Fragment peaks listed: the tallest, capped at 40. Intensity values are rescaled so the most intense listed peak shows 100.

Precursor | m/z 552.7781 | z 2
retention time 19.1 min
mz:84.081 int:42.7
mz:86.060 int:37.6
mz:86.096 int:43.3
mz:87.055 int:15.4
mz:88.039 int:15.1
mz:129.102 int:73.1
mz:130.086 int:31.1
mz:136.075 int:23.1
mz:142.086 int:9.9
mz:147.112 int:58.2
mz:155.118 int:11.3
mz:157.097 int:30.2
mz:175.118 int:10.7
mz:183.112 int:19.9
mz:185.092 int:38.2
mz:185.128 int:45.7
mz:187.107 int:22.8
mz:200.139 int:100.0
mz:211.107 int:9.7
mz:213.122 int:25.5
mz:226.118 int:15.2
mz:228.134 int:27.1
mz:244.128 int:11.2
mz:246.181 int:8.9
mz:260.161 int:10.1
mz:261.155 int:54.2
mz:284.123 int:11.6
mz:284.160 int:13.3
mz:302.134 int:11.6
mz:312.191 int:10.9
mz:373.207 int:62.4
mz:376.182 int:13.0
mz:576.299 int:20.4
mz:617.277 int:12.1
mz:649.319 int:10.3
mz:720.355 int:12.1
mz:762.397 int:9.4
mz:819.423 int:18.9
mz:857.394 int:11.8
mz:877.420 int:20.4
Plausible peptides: {"NLDK[Carboxymethyl]SIDNK": "likely, 75%"}
Measured neutral mass: 1103.542 Da
Matched peaks:
| m/z | ion |
|---|---|
| 84.081 | Imm-K-17 |
| 86.096 | Imm-L/I |
| 87.055 | a1 |
| 88.039 | Imm-D |
| 129.102 | y1-18 |
| 130.086 | y1-17 |
| 147.112 | y1 |
| 200.139 | a2 |
| 211.107 | b2-17 |
| 228.134 | b2 |
| 244.128 | y2-17 |
| 261.155 | y2 |
| 302.134 | internal DK[Carboxymethyl] |
| 376.182 | y3 |
| 576.299 | y5 |
| 762.397 | y6 |
| 877.420 | y7 |

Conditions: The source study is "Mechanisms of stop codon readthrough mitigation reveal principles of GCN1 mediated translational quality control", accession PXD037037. The study covers Caenorhabditis elegans and Homo sapiens. The digest was prepared with trypsin. Note that the data were acquired on Q Exactive HF with HCD fragmentation.